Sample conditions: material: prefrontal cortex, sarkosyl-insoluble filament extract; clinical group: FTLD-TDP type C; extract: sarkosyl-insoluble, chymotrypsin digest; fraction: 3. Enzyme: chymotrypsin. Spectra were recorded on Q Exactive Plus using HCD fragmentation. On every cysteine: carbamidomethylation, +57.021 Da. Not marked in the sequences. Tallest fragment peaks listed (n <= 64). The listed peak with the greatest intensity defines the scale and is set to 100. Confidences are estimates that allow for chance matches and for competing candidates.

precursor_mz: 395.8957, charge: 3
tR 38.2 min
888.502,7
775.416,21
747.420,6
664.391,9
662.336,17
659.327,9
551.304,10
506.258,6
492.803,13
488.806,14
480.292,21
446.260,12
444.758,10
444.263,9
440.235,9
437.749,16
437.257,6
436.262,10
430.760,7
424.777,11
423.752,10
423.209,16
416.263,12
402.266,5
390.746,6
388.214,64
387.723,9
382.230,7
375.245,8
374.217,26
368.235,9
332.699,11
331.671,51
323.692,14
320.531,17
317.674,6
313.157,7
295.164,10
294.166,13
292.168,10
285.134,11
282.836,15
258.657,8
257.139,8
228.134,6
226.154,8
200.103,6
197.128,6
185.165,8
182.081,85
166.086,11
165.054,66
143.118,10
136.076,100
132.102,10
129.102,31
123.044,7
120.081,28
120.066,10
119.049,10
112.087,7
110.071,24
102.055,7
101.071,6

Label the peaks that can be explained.
Imm-Q 101.071, Imm-E 102.055, Imm-H 110.071, Imm-R-NH3 112.087, Imm-Y 136.076, y1 182.081, b2 294.166, y2 295.164, b5-H2O^2+ 323.692, b5^2+ 332.699, b6^2+ 382.230, b3 423.209, b7-H2O^2+ 437.257, b7-NH3^2+ 437.749, b7^2+ 446.260, b4 551.304, b5 664.391

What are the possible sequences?
RHEKLVQLY
Match confidence: firm, 99%